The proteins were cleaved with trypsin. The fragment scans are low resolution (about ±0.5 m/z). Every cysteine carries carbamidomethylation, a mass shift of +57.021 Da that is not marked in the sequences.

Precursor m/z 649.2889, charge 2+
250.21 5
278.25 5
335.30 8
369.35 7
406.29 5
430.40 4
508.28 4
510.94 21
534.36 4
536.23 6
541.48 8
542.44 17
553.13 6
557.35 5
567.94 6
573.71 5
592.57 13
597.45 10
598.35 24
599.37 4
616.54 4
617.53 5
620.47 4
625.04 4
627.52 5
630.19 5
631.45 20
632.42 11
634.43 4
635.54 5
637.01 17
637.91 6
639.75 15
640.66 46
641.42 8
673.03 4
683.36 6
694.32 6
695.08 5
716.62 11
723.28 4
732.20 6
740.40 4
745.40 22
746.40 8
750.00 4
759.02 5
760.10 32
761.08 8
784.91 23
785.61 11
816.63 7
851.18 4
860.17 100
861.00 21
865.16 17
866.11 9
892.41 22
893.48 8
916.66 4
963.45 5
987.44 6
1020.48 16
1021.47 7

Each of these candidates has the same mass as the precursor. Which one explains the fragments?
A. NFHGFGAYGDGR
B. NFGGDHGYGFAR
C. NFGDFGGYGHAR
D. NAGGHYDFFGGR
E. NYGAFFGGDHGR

Selected: E, NYGAFFGGDHGR. b and y ion matches: 3 for A, 2 for B, 3 for C, 2 for D and 13 for E.

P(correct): 99%
Ions assigned: 250.21 [a(2)], 278.25 [b(2)], 335.30 [b(3)], 369.35 [y(3)], 406.29 [b(4)], 510.94 [y(10)(2+)], 536.23 [b(5)-NH3], 541.48 [y(5)], 592.57 [y(11)(2+)], 598.35 [y(6)], 599.37 [y(6) iso1], 640.66 [precursor-H2O(2+)], 683.36 [b(6)-NH3], 740.40 [b(7)-NH3], 745.40 [y(7)], 746.40 [y(7) iso1], 892.41 [y(8)], 893.48 [y(8) iso1], 963.45 [y(9)], 1020.48 [y(10)], 1021.47 [y(10) iso1]